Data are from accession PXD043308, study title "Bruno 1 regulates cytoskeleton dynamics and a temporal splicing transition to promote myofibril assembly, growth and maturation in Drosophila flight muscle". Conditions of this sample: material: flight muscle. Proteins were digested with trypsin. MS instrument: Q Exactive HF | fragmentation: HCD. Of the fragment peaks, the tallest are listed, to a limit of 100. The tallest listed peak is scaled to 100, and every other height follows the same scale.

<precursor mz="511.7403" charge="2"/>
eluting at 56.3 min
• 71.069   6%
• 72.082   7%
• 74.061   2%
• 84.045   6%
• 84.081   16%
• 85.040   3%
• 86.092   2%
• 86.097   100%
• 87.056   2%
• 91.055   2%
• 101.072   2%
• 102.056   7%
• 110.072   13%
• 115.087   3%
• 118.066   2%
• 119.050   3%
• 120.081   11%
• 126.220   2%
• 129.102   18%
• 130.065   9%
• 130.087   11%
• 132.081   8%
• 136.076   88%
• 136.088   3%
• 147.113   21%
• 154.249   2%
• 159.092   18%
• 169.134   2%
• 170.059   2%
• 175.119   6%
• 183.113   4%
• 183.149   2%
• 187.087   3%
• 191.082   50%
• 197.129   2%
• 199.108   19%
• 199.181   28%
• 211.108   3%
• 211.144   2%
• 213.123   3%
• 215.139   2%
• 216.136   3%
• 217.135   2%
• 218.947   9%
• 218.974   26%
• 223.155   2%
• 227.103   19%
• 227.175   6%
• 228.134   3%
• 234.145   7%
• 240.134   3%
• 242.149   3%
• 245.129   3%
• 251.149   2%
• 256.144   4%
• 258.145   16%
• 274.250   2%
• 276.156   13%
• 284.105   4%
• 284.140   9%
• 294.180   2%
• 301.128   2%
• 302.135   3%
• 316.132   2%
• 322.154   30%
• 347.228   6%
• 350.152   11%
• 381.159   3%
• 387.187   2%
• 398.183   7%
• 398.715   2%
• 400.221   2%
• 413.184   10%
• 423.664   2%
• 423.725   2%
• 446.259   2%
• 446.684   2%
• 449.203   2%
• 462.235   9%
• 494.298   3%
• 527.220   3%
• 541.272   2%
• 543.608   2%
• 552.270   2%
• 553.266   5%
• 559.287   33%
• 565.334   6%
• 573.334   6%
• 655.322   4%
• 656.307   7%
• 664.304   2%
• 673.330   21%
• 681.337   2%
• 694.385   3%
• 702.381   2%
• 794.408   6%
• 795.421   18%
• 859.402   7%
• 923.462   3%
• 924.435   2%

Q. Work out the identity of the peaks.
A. 136.076 = Imm-Y | 559.287 = y4 | 322.154 = a2 | 147.113 = y1 | 673.330 = y5 | 129.102 = y1-H2O | 159.092 = Imm-W | 84.081 = Imm-K-NH3 | 258.145 = y2-H2O | 276.156 = y2 | 350.152 = b2 | 130.087 = y1-NH3 | 413.184 = int(PWE) | 462.235 = y3 | 859.402 = y6 | 102.056 = Imm-E | 656.307 = y5-NH3 | 398.183 = int(WNP) | 84.045 = Imm-E-H2O | 655.322 = y5-H2O | 541.272 = y4-H2O | 87.056 = Imm-N

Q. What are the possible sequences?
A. YWNPWEK
P(correct): 99%

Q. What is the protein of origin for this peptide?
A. UPF0729 protein CG18508 (CG18508, O97172), residues 27 to 33; it is shared, with other genes numbering 1.

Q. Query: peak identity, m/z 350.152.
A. m/z 350.152 corresponds to b2, i.e. the first 2 residues (YW), charge 1+.

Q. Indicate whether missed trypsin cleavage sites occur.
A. No missed cleavages.

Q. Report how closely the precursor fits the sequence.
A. That is an error of +0.3 ppm, since the calculated m/z is 511.7402.